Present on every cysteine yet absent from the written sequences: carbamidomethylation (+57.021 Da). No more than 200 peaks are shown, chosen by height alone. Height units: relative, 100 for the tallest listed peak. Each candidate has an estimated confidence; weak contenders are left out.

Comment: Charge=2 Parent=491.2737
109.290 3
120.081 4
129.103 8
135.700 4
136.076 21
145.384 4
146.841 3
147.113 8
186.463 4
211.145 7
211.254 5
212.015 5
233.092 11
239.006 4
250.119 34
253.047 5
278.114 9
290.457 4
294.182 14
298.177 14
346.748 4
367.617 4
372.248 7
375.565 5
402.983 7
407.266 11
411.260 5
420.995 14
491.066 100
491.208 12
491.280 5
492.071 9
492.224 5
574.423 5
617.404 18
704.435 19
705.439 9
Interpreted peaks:
| m/z | ion |
|---|---|
| 147.113 | y1 +K |
| 294.182 | y2 +F |
| 407.266 | y3 +I |
| 617.404 | y5 +PI |
| 704.435 | y6 +S |
| 278.114 | b2 +NY |
| 129.103 | y1-18 |
| 250.119 | a2 |
| 211.145 | int(PI) |
| 298.177 | int(SPI) |
| 411.260 | int(SPII) |
| 120.081 | F immonium |
| 136.076 | Y immonium |
| 705.439 | y6+i |
ID: NYSPIIFK
Probability: 99%
Close rivals: none
Elemental formula: C48H72N10O12
Calculated monoisotopic mass: 980.5331 Da
Mass error: -0.3 ppm
Intensity explained: 44%
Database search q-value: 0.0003
Taxon: Plasmodium berghei

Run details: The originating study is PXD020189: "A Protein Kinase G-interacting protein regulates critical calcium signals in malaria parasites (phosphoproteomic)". organism=Plasmodium berghei ANKA. Sample conditions: strain: ANKA. Cleaved with trypsin. MS used: Orbitrap Fusion Lumos.